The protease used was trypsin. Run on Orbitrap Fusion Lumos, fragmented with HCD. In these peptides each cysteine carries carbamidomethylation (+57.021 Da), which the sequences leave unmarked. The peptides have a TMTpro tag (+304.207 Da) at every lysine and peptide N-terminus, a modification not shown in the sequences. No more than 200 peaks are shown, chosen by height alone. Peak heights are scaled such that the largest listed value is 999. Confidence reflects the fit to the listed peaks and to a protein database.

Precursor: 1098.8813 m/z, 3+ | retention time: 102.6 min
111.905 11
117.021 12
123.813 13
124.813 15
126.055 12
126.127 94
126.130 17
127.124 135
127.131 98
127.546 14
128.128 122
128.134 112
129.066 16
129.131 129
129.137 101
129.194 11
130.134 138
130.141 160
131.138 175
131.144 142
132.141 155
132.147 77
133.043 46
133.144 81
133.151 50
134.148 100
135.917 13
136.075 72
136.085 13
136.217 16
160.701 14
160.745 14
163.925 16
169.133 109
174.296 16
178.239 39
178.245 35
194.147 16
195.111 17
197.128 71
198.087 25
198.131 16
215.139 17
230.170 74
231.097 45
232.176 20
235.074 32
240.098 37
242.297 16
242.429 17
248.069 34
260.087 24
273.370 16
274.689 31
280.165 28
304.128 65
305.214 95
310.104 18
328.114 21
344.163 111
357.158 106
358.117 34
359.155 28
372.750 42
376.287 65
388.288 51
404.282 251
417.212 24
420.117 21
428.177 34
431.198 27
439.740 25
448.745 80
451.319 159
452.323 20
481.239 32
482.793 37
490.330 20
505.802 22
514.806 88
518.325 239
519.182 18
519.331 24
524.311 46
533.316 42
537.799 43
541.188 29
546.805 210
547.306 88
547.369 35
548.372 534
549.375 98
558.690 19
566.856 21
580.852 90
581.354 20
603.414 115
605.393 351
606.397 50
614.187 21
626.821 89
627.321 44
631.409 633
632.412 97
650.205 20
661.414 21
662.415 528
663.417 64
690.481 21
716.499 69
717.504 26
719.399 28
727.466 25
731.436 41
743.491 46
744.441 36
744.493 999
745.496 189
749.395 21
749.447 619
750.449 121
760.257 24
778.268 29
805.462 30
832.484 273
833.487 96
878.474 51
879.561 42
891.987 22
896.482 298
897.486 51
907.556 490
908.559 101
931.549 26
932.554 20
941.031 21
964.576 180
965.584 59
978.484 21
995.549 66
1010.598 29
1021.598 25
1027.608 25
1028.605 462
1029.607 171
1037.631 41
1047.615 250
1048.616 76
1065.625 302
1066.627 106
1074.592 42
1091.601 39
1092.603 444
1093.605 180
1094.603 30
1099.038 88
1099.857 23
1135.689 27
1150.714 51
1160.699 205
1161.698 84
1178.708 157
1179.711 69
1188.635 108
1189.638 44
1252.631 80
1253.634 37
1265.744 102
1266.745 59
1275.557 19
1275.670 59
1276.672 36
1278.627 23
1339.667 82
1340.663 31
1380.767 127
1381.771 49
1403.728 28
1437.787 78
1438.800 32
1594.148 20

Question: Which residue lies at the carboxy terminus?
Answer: That is lysine (K).

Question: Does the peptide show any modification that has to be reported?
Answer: Modified: yes (oxidation on M20).

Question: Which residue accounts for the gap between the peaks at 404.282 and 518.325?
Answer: Peak-to-peak difference 114.043; matches asparagine (N), residue mass 114.043.

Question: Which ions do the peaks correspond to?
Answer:
- 451.319: y1
- 548.372: y2
- 274.689: y2^2
- 605.393: y3
- 662.415: y4
- 749.447: y5
- 896.482: y6
- 448.745: y6^2
- 995.549: y7
- 1092.603: y8
- 546.805: y8^2
- 1252.631: y9
- 626.821: y9^2
- 1339.667: y10
- 404.282: b1
- 518.325: b2
- 631.409: b3
- 744.493: b4
- 907.556: b5
- 964.576: b6
- 1065.625: b7
- 1178.708: b8
- 1265.744: b9
- 1380.767: b10
- 1437.787: b11
- 731.436: y5-H2O
- 832.484: y6-CH4SO
- 878.474: y6-H2O
- 439.740: y6-H2O^2
- 931.549: y7-CH4SO
- 1028.605: y8-CH4SO
- 1074.592: y8-H2O
- 514.806: y8-CH4SO^2
- 537.799: y8-H2O^2
- 1188.635: y9-CH4SO
- 1275.670: y10-CH4SO
- 1403.728: y11-CH4SO
- 727.466: b4-NH3
- 1047.615: b7-H2O
- 1160.699: b8-H2O
- 376.287: a1
- 490.330: a2
- 603.414: a3
- 716.499: a4
- 879.561: a5
- 1037.631: a7
- 1150.714: a8
- 169.133: int PV-CO
- 197.128: int PV
- 215.139: int TI
- 231.097: int TE
- 235.074: int M(ox)S
- 248.069: int SC
- 260.087: int SDG
- 344.163: int PVM(ox)
- 357.158: int CPV
- 359.155: int TEQ
- 420.117: int SDGC
- 431.198: int PVM(ox)S
- 133.043: imm C(cam)
- 136.075: imm Y
- 305.214: whole tag
- 126.127: tag reporter
- 126.130: tag reporter
- 127.124: tag reporter
- 127.131: tag reporter
- 128.128: tag reporter
- 128.134: tag reporter
- 129.131: tag reporter
- 129.137: tag reporter
- 130.134: tag reporter
- 130.141: tag reporter
- 131.138: tag reporter
- 131.144: tag reporter
- 132.141: tag reporter
- 132.147: tag reporter
- 133.144: tag reporter
- 133.151: tag reporter
- 134.148: tag reporter
- 198.131: int PV isotope
- 452.323: y1 isotope
- 519.331: b2 isotope
- 547.306: y8^2 isotope
- 549.375: y2 isotope
- 606.397: y3 isotope
- 627.321: y9^2 isotope
- 632.412: b3 isotope
- 663.417: y4 isotope
- 717.504: a4 isotope
- 745.496: b4 isotope
- 750.449: y5 isotope
- 833.487: y6-CH4SO isotope
- 897.486: y6 isotope
- 908.559: b5 isotope
- 932.554: y7-CH4SO isotope
- 965.584: b6 isotope
- 1029.607: y8-CH4SO isotope
- 1048.616: b7-H2O isotope
- 1066.627: b7 isotope
- 1093.605: y8 isotope
- 1094.603: y8 2nd isotope
- 1161.698: b8-H2O isotope
- 1179.711: b8 isotope
- 1189.638: y9-CH4SO isotope
- 1253.634: y9 isotope
- 1266.745: b9 isotope
- 1276.672: y10-CH4SO isotope
- 1340.663: y10 isotope
- 1381.771: b10 isotope
- 1438.800: b11 isotope

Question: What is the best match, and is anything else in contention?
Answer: VNLIYGTISDGCTEQSCPVM(ox)SGGPK
Probability correct: 0.99

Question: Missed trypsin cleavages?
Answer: Zero missed sites.

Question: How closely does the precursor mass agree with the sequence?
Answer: m/z (calc) = 1098.8815; error = -0.2 ppm.

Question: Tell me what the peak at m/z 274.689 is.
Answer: m/z 274.689: y2^2, the last 2 residues (PK), charge 2+.

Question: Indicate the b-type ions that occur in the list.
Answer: b1, b2, b3, b4, b5, b6, b7, b8, b9, b10 and b11.